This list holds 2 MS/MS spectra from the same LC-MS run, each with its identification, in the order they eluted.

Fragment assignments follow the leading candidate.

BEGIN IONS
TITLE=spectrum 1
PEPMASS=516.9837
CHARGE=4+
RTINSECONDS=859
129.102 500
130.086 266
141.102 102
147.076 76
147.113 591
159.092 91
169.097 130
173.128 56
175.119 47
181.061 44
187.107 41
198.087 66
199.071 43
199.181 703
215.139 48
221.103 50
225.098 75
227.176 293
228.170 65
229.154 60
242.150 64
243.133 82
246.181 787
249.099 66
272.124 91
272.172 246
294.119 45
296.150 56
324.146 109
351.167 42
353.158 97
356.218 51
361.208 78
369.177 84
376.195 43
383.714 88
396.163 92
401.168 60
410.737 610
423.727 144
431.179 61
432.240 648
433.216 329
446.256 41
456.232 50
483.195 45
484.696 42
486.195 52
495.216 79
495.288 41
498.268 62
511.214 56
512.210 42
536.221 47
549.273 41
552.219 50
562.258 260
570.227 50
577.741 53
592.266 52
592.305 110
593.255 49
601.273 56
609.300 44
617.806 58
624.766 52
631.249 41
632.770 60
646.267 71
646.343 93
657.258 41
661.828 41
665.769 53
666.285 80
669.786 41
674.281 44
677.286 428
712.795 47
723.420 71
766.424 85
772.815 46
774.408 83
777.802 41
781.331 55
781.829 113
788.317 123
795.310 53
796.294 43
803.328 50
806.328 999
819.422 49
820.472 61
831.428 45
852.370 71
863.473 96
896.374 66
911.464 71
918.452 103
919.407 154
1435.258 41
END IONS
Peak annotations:
- 147.113: y1
- 246.181: y2
- 361.208: y3
- 646.343: y6
- 774.408: y7
- 911.464: y8
- 456.232: y8²⁺
- 549.273: y9²⁺
- 617.806: y10²⁺
- 396.163: b3
- 483.195: b4
- 570.227: b5
- 657.258: b6
- 484.696: b9²⁺
- 577.741: b10²⁺
- 646.267: b11²⁺
- 431.179: b11³⁺
- 803.328: b14²⁺
- 129.102: y1-H2O
- 130.086: y1-NH3
- 228.170: y2-H2O
- 229.154: y2-NH3
- 552.219: b5-H2O
- 272.124: internal GVD
- 353.158: internal QHS
- 401.168: internal EGVD
- 159.092: Imm-W
Possible peptides:
1. [+43.0058]-SQHSSSSSHWHQEGVDVK | high
Species: Homo sapiens; Residues whose order the peaks leave open: S1-H3, E13-G14

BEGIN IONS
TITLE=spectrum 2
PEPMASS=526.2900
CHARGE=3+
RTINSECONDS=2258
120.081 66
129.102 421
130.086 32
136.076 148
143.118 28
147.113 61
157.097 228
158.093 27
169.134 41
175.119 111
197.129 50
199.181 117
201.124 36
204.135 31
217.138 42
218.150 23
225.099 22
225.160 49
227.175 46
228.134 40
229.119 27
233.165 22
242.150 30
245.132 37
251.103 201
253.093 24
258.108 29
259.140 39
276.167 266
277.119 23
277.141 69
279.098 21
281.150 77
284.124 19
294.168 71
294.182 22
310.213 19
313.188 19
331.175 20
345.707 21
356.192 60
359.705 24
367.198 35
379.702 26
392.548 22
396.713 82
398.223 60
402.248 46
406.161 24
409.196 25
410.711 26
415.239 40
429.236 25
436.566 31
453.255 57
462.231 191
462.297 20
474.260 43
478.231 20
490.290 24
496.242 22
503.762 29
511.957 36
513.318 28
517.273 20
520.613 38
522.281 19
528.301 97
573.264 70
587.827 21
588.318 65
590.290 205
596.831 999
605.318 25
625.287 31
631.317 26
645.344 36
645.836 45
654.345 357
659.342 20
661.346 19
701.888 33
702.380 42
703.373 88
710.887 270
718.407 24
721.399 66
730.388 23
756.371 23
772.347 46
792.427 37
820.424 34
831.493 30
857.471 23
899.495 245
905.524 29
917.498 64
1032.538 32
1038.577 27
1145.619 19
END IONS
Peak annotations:
- 175.119: y1
- 276.167: y2
- 462.231: y4
- 590.290: y5
- 703.373: y6
- 899.495: y8
- 528.301: y9²⁺
- 596.831: y10²⁺
- 398.223: y10³⁺
- 654.345: y11²⁺
- 436.566: y11³⁺
- 710.887: y12²⁺
- 474.260: y12³⁺
- 157.097: b1
- 158.093: y1-NH3
- 259.140: y2-NH3
- 573.264: y5-NH3
- 1038.577: y9-NH3
- 587.827: y10-H2O²⁺
- 588.318: y10-NH3²⁺
- 645.344: y11-H2O²⁺
- 645.836: y11-NH3²⁺
- 702.380: y12-NH3²⁺
- 367.198: b3-H2O
- 661.346: b5-NH3
- 331.175: b5-NH3²⁺
- 379.702: b6-NH3²⁺
- 857.471: b7-NH3
- 429.236: b7-NH3²⁺
- 129.102: a1
- 520.613: p-NH3³⁺
- 169.134: internal PV-CO
- 197.129: internal PV
- 201.124: internal LD-CO
- 225.099: internal DH-CO
- 229.119: internal LD
- 242.150: internal IQ
- 253.093: internal DH
- 294.168: internal HR
- 310.213: internal PVI
- 409.196: internal DHR
- 490.290: internal HRPV
- 522.281: internal LDHR
Possible peptides:
1. [+43.0058]-LLDHRPVIQGETR | high
Species: Homo sapiens; Residues whose order the peaks leave open: P6-V7, G10-E11

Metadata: Species: Homo sapiens. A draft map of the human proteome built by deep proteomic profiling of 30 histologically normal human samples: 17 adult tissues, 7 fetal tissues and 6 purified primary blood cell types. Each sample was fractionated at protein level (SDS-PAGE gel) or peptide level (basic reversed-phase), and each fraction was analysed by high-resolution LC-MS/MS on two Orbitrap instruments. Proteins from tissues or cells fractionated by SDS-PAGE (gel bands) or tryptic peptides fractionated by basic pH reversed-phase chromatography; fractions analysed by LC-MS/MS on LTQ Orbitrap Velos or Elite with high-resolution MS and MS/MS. Recorded for this sample: clinical group: histologically normal; time: adult; material: monocytes; extract: basic reversed-phase peptide fractionation; method: basic reversed-phase fractionation, LTQ Orbitrap Elite; fraction: 14. Digestion of the proteins employed trypsin. Fragmented using HCD.